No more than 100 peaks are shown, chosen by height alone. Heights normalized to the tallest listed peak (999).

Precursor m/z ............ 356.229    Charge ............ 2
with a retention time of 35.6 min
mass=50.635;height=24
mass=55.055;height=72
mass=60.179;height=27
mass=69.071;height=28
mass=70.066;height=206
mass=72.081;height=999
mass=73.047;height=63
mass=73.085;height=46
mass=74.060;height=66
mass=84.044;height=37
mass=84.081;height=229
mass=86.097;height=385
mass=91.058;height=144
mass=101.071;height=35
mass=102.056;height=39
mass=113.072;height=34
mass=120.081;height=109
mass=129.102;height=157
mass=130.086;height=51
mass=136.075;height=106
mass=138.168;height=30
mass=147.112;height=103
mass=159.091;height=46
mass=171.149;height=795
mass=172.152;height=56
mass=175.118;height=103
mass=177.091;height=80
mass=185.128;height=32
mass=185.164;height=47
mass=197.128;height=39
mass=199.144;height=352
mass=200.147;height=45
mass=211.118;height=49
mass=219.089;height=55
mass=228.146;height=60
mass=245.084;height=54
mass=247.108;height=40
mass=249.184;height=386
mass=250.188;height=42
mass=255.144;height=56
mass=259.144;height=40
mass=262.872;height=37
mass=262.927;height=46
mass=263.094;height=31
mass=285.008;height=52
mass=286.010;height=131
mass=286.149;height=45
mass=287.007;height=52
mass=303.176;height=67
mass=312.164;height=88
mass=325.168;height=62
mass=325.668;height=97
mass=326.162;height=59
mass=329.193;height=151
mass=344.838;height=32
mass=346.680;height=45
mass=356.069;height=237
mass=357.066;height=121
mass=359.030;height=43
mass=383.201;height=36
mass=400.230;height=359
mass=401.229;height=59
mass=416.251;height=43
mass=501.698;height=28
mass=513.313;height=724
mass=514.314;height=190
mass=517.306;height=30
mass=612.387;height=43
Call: VVIAGPR
Posterior probability: 0.99
PTMs: none
Molecular formula: C32H58N10O8
Calculated monoisotopic mass: 710.4439 Da
Matched intensity: 57%
Bond coverage: 5 of 6
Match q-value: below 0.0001
Source protein: 4-hydroxy-tetrahydrodipicolinate reductase (dapB, A0ABM5LYF8)
Organism: Bacillus atrophaeus
Observed mass: 710.443 Da
Stretches of unproven order: G5-P6
Peak assignments:
| m/z | ion |
|---|---|
| 70.066 | Imm-P |
| 72.081 | Imm-V |
| 73.085 | Imm-V+i |
| 86.097 | Imm-L/I |
| 171.149 | a2 |
| 172.152 | a2+i |
| 175.118 | y1 |
| 185.128 | internal IA |
| 199.144 | b2 |
| 200.147 | b2+i |
| 255.144 | y2-NH3 |
| 312.164 | y3-NH3 |
| 329.193 | y3 |
| 383.201 | y4-NH3 |
| 400.230 | y4 |
| 401.229 | y4+i |
| 513.313 | y5 |
| 514.314 | y5+i |
| 612.387 | y6 |

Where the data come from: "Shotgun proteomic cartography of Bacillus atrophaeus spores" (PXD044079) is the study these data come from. This one is from Bacillus atrophaeus ATCC 9372. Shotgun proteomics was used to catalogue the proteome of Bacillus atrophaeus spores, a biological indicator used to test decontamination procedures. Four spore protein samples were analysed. Sample conditions: strain: ATCC 9372; material: spores; extract: SDS-PAGE single band, trypsin digest. Proteins were proteolysed with trypsin. Instrument of acquisition: Q Exactive HF.